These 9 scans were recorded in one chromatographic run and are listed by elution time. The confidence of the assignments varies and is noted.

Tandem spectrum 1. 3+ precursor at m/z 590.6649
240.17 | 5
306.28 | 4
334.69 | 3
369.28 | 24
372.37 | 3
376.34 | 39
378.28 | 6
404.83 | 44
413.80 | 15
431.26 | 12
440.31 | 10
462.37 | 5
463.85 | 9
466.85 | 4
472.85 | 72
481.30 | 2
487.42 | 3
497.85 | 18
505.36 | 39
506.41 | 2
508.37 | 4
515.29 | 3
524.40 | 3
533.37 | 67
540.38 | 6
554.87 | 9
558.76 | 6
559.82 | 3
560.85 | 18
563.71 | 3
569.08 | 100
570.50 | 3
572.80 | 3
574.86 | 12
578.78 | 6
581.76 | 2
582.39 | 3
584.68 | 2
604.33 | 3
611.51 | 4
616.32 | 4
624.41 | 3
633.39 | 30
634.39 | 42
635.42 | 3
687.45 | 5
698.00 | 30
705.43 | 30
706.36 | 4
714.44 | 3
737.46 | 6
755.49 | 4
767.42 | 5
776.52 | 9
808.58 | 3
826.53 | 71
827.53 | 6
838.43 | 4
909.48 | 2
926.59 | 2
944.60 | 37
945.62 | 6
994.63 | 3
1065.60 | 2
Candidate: [TMT6plex]-AAPAAGSAPAAAEEK[TMT6plex] 0.99
Calculated monoisotopic mass: 1768.9725 Da
Taxon: Homo sapiens
Explained peaks:
369.28 b7-H2O²⁺
372.37 b2
376.34 y1
378.28 b7²⁺
404.83 b8-H2O²⁺
413.80 b8²⁺
462.37 b9²⁺
463.85 y7-H2O²⁺
472.85 y7²⁺
487.42 y2-H2O
497.85 b10²⁺
505.36 y2
506.41 y2 isotope
508.37 y8²⁺
533.37 b11²⁺
540.38 b4
569.08 b12²⁺
611.51 b5
633.39 b13²⁺
634.39 y3
635.42 y3 isotope
687.45 y4-H2O
698.00 b14²⁺
705.43 y4
706.36 y4 isotope
737.46 b7-H2O
755.49 b7
776.52 y5
826.53 b8
827.53 b8 isotope
926.59 y7-H2O
944.60 y7
945.62 y7 isotope
994.63 b10
1065.60 b11

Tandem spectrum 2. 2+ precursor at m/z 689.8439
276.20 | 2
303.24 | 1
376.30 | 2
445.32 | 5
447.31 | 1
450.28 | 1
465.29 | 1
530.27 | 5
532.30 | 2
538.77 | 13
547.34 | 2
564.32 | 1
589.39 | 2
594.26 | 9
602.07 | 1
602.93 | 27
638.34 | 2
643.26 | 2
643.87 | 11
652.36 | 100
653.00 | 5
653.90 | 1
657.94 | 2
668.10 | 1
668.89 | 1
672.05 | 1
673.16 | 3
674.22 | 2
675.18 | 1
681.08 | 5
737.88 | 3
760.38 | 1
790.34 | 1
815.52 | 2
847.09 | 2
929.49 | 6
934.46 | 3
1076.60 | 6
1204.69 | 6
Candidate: [TMT6plex]-SGASGPENFQVG 0.90
Calculated monoisotopic mass: 1377.6727 Da
Taxon: Homo sapiens
Explained peaks:
303.24 y3
445.32 b3
450.28 y4
547.34 y5-NH3
564.32 y5
681.08 parent-H2O²⁺
815.52 b7
929.49 b8
934.46 y9
1076.60 b9
1204.69 b10

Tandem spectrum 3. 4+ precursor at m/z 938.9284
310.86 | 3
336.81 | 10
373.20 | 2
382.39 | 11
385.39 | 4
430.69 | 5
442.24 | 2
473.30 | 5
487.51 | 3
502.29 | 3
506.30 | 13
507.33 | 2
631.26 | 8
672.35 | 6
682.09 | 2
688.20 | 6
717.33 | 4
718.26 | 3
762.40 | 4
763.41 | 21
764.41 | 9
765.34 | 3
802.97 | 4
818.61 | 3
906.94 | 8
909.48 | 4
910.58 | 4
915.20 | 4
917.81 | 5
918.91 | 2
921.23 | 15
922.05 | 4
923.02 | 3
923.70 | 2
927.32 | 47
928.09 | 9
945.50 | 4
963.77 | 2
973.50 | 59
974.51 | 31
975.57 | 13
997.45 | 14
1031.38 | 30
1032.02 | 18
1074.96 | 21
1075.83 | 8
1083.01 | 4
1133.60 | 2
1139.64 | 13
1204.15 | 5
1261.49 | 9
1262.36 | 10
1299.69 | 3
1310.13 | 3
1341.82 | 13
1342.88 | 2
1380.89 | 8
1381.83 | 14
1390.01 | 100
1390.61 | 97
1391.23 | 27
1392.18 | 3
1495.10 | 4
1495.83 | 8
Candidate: [TMT6plex]-EM[Oxidation]PC[Carbamidomethyl]PLPC[Carbamidomethyl]DEESPEAELHN[Deamidated]HGIQINSC[Carbamidomethyl]SVR selected as M+1 0.70; else [TMT6plex]-EM[Oxidation]PC[Carbamidomethyl]PLPC[Carbamidomethyl]DEESPEAELHNHGIQINSC[Carbamidomethyl]SVR selected as M+2 0.20
The extra dalton could be deamidation or an isotope peak.
Taxon: Homo sapiens
Explained peaks (top candidate):
382.39 b4²⁺
506.30 b2
507.33 b2 isotope
688.20 y18³⁺
763.41 b4
764.41 b4 isotope
909.48 y16-H2O²⁺
921.23 y24-H2O³⁺
927.32 y24³⁺
973.50 b6
974.51 b6 isotope
997.45 y26³⁺
1031.38 y18²⁺
1074.96 y19²⁺
1083.01 y28³⁺
1133.60 y10
1139.64 y20²⁺
1204.15 y21²⁺
1261.49 y22²⁺
1310.13 b20²⁺
1341.82 y23²⁺
1390.01 y24²⁺
1495.10 y26²⁺

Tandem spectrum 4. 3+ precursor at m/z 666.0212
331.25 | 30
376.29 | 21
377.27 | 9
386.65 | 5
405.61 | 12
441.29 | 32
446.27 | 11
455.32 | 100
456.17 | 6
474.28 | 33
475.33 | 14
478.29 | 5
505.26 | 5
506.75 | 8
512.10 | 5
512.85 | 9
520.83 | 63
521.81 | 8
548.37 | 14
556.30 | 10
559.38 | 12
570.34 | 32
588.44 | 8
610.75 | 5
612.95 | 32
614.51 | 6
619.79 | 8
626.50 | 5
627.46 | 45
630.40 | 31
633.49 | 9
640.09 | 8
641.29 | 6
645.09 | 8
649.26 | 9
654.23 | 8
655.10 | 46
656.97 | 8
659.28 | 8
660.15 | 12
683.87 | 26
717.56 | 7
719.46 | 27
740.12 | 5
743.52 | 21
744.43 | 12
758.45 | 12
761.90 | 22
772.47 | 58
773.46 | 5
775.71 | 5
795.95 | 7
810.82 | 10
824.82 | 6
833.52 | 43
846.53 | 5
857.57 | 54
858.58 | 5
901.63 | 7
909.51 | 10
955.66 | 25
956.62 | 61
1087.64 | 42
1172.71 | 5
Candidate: [TMT6plex]-EN[Deamidated]GQLHMVNLALDGVR 0.98
Calculated monoisotopic mass: 1995.0410 Da
Taxon: Homo sapiens
Explained peaks:
331.25 y3
446.27 y4
455.32 b6²⁺
474.28 b2
475.33 b2 isotope
520.83 b7²⁺
559.38 y5
570.34 b8²⁺
612.95 y11²⁺
627.46 b9²⁺
630.40 y6
659.28 b4
660.15 parent-H2O³⁺
683.87 b10²⁺
719.46 b11²⁺
743.52 y7
744.43 y7 isotope
761.90 y14²⁺
772.47 b5
773.46 b5 isotope
833.52 b13²⁺
857.57 y8
858.58 y8 isotope
909.51 b6
956.62 y9
1087.64 y10

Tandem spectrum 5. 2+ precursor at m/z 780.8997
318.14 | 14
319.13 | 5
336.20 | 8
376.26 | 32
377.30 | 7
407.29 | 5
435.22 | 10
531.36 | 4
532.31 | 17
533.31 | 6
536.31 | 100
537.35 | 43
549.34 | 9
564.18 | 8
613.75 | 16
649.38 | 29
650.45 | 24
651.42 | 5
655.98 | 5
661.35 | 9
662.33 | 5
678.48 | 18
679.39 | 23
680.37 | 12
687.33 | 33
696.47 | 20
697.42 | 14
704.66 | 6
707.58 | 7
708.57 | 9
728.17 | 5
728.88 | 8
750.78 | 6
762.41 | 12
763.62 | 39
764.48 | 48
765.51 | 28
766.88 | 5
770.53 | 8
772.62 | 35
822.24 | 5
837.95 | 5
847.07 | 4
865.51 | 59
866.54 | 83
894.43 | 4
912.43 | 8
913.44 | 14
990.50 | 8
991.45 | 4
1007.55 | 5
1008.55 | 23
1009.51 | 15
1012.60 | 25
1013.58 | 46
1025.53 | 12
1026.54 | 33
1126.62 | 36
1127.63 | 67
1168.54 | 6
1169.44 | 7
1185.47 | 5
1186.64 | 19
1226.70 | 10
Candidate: TSFVNFTDIC[Carbamidomethyl]K[TMT6plex] 0.99
Calculated monoisotopic mass: 1559.7857 Da
Taxon: Homo sapiens
Explained peaks:
318.14 b3-H2O
336.20 b3
376.26 y1
377.30 y1 isotope
407.29 a4
435.22 b4
531.36 b5-H2O
532.31 b5-NH3
533.31 b5-NH3 isotope
536.31 y2
537.35 y2 isotope
549.34 b5
649.38 y3
679.39 b6-NH3
680.37 b6-NH3 isotope
687.33 y9²⁺
696.47 b6
764.48 y4
765.51 y4 isotope
865.51 y5
894.43 b8-H2O
912.43 b8
1007.55 b9-H2O
1008.55 b9-NH3
1009.51 b9-NH3 isotope
1012.60 y6
1025.53 b9
1126.62 y7
1168.54 b10-NH3
1185.47 b10

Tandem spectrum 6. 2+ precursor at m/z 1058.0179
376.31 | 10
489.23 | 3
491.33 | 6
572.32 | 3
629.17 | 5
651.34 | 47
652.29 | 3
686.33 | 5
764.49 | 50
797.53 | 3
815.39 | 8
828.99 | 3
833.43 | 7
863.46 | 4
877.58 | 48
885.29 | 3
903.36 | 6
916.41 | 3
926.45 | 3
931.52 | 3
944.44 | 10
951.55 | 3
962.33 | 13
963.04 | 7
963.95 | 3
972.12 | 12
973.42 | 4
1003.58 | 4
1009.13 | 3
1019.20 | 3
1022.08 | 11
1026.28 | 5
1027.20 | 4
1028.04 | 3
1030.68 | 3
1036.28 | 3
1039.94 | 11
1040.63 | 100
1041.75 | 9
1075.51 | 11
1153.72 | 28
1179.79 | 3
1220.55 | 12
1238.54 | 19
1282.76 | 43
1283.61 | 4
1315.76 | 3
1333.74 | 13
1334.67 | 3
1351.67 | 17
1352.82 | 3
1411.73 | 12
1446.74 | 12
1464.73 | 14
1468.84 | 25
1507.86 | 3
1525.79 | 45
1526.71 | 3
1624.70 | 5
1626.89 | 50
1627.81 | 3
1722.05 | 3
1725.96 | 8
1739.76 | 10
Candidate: TAGC[Carbamidomethyl]VTGGEEIYLLC[Carbamidomethyl]DK[TMT6plex] 0.99
Calculated monoisotopic mass: 2114.0227 Da
Taxon: Homo sapiens
Explained peaks:
376.31 y1
489.23 b5
491.33 y2
572.32 b6-H2O
629.17 b7-H2O
651.34 y3
652.29 y3 isotope
686.33 b8-H2O
764.49 y4
815.39 b9-H2O
833.43 b9
863.46 y13²⁺
877.58 y5
944.44 b10-H2O
962.33 b10
963.04 y15-H2O²⁺
972.12 y15²⁺
1040.63 y6
1041.75 y6 isotope
1075.51 b11
1153.72 y7
1220.55 b12-H2O
1238.54 b12
1282.76 y8
1283.61 y8 isotope
1333.74 b13-H2O
1351.67 b13
1352.82 b13 isotope
1411.73 y9
1446.74 b14-H2O
1464.73 b14
1468.84 y10
1507.86 y11-H2O
1525.79 y11
1526.71 y11 isotope
1624.70 b15
1626.89 y12
1627.81 y12 isotope
1725.96 y13
1739.76 b16

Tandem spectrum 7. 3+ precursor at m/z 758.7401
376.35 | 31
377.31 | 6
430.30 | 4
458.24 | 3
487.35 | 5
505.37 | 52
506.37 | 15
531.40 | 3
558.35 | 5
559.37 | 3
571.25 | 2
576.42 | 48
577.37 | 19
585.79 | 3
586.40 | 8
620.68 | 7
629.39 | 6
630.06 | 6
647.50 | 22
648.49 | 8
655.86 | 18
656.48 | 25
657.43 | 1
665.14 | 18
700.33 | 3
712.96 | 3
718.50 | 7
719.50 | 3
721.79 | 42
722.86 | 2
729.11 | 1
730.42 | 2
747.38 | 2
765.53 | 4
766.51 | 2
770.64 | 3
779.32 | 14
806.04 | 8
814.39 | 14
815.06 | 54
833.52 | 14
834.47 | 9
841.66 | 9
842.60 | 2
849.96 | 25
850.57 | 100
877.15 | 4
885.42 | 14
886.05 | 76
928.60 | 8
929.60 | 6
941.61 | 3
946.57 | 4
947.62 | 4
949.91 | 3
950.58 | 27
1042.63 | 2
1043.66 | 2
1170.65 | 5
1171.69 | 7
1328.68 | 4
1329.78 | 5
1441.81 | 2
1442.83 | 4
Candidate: [TMT6plex]-TVTSFYNQSAIDAAAEK[TMT6plex] 0.99
Calculated monoisotopic mass: 2273.1945 Da
Taxon: Homo sapiens
Explained peaks:
376.35 y1
377.31 y1 isotope
430.30 b2
487.35 y2-H2O
505.37 y2
506.37 y2 isotope
531.40 b3
558.35 y3-H2O
576.42 y3
577.37 y3 isotope
585.79 b8²⁺
647.50 y4
648.49 y4 isotope
655.86 b10-H2O²⁺
665.14 b10²⁺ or y11-H2O²⁺
718.50 y5
719.50 y5 isotope
721.79 b11²⁺
765.53 b5
766.51 b5 isotope
779.32 b12²⁺
814.39 b13²⁺
833.52 y6
834.47 y6 isotope
849.96 b14²⁺
885.42 b15²⁺
946.57 y7
1042.63 b7
1043.66 b7 isotope
1170.65 b8
1328.68 b10
1329.78 y11-NH3
1441.81 b11

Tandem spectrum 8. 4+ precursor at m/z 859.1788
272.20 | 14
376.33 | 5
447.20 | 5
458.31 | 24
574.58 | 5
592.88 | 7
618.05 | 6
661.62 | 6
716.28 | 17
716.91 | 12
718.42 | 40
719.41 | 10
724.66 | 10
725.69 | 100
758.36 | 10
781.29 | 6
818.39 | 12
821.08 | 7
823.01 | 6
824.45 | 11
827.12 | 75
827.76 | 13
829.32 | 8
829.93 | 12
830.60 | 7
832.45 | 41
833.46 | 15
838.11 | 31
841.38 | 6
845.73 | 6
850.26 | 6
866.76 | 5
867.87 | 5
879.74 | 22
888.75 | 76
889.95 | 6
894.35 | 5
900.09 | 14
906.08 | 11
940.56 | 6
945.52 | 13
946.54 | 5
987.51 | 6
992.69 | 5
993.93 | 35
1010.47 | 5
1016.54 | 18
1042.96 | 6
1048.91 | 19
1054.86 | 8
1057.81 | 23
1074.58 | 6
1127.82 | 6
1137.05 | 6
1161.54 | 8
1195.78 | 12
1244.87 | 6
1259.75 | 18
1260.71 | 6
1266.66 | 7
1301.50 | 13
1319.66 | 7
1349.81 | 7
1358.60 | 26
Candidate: [TMT6plex]-GSLSTTSHFSSQPQTPIQGTSELNPFSDPR selected as M+1 0.90
Calculated monoisotopic mass: 3431.6796 Da
Taxon: Homo sapiens
Explained peaks:
272.20 y2
618.05 b10²⁺
718.42 y6
719.41 y6 isotope
724.66 y13²⁺
725.69 b12²⁺
758.36 b6-H2O
829.32 y15²⁺
832.45 y7
833.46 y7 isotope
838.11 b14²⁺
879.74 b15-H2O²⁺ or y16²⁺
888.75 b15²⁺
945.52 y8
946.54 y8 isotope
992.69 y18²⁺
993.93 b17²⁺
1057.81 b18²⁺
1074.58 y9
1161.54 y10
1301.50 b23²⁺
1319.66 y12
1358.60 b24²⁺

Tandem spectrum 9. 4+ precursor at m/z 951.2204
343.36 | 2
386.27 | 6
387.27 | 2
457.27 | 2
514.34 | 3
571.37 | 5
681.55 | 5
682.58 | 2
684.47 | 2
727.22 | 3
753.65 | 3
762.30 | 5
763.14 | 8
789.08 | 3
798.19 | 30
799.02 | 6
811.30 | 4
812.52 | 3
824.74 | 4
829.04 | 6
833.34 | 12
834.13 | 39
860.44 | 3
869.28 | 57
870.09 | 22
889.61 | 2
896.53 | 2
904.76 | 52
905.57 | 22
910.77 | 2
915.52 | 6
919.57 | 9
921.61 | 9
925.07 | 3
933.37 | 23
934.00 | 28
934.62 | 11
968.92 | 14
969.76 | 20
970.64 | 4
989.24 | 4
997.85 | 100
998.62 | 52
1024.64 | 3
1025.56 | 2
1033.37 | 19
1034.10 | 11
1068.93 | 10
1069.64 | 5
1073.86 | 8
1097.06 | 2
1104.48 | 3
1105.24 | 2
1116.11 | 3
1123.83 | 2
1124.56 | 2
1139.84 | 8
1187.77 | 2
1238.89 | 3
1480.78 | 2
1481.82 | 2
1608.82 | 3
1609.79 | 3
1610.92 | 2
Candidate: [TMT6plex]-IGPPSPGDDEEEAAAAAGAPAAAGATGDLASAQLGGAPNR selected as M+1 0.90
Calculated monoisotopic mass: 3799.8452 Da
Taxon: Homo sapiens
Explained peaks:
343.36 b1
386.27 y3
387.27 y3 isotope
457.27 y4
514.34 y5
571.37 y6
681.55 b5
682.58 b5 isotope
684.47 y7
798.19 b14²⁺
833.34 b15²⁺
869.28 b16²⁺
904.76 b17²⁺
968.92 y22²⁺
997.85 y23²⁺
1033.37 y24²⁺
1068.93 y25²⁺
1139.84 y27²⁺
1480.78 y16-H2O
1481.82 y16-H2O isotope
1608.82 y18-H2O

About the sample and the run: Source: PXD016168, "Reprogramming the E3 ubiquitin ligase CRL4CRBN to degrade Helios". Organism of origin: Homo sapiens. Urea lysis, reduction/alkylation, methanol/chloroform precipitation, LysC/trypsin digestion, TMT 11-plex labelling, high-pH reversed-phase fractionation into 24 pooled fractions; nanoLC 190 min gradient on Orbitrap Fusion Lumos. The sample: run type: fraction series; strain: Jurkat; material: cells; health: T-cell acute lymphoblastic leukemia cell line; time: 4 hours; tmt channels: vehicle (DMSO) x3, ALV1 1 µM, ALV2 1 µM; fraction: 24. Protein cleavage by trypsin. Data were collected with CID fragmentation on Orbitrap Fusion Lumos. Fragments were measured at unit resolution, so match them within 0.5 m/z.